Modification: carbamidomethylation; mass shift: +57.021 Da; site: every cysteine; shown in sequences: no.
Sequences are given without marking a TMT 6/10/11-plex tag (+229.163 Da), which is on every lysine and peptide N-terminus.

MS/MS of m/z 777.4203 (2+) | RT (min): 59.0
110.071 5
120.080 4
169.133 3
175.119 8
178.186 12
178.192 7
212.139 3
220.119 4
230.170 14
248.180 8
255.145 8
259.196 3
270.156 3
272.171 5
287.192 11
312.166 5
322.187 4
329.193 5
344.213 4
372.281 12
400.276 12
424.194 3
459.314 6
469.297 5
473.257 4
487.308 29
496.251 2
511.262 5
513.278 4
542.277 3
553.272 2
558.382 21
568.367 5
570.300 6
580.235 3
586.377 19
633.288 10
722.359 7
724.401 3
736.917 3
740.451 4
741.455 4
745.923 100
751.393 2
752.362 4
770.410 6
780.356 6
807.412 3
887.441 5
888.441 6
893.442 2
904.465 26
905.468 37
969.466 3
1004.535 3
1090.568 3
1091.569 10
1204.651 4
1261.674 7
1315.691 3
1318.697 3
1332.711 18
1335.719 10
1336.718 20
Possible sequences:
* GISVPGPM[Oxidation]GPSGPR 0.60
* GISVPGP[Oxidation]MGPSGPR 0.25
* GISVP[Oxidation]GPMGPSGPR 0.15
These differ only in where the modification sits.
Taxon: Homo sapiens
Annotation (first sequence):
487.308	b3
904.465	y10-CH4SO
558.382	a4
586.377	b4
230.170	tag ion
372.281	a2
400.276	b2
287.192	b1
255.145	y2-NH3
175.119	y1
459.314	a3
570.300	y6
329.193	y3
568.367	b4-H2O
312.166	y3-NH3
272.171	y2
469.297	b3-H2O
740.451	b6
513.278	y5
259.196	a1
807.412	y9-CH4SO
1090.568	y12-CH4SO
496.251	y5-NH3
553.272	y6-NH3

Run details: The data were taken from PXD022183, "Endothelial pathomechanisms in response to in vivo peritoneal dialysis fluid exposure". Organism: Homo sapiens. The protein sample was treated with trypsin for digestion. Precursors were fragmented using HCD; instrument: Q Exactive.